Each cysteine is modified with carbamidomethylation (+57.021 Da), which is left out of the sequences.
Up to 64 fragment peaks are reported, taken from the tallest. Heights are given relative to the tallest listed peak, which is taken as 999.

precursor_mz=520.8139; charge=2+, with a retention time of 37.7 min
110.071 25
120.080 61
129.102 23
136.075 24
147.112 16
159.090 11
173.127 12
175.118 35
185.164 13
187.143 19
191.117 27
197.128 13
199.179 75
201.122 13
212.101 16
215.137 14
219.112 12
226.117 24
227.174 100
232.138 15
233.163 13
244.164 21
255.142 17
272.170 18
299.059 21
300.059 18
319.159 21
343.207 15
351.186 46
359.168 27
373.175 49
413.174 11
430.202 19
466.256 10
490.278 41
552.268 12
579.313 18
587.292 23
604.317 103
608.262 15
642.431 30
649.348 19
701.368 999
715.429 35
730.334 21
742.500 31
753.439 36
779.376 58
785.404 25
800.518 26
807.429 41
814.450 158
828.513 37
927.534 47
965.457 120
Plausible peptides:
1. ILIPNFAPR [0.99]
Modified residues: none
Molecular formula: C50H81N13O11
Monoisotopic mass: 1039.6179 Da
Precursor error: -4.4 ppm
Bonds covered: 8 of 8
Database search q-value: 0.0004
Precursor neutral mass: 1039.613 Da
Peak assignments:
mz,ion
175.118,y1
272.170,y2
343.207,y3
490.278,y4
604.317,y5
701.368,y6
351.186,y6^2
814.450,y7
927.534,y8
227.174,b2
255.142,y2-NH3
587.292,y5-NH3
199.179,a2
191.117,internal-FA-CO
212.101,internal-PN
219.112,internal-FA
359.168,internal-PNF
430.202,internal-PNFA
120.080,Imm-F

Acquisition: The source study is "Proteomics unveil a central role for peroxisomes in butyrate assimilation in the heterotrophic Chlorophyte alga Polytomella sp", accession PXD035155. Species: Polytomella sp. SAG 198.80. Experimental condition: strain: SAG 198.80; material: cells; medium: HAP medium with acetate (1 gC/L); time: exponential growth phase. The protease used was trypsin. The mass spectrometer used for acquisition was Q Exactive HF.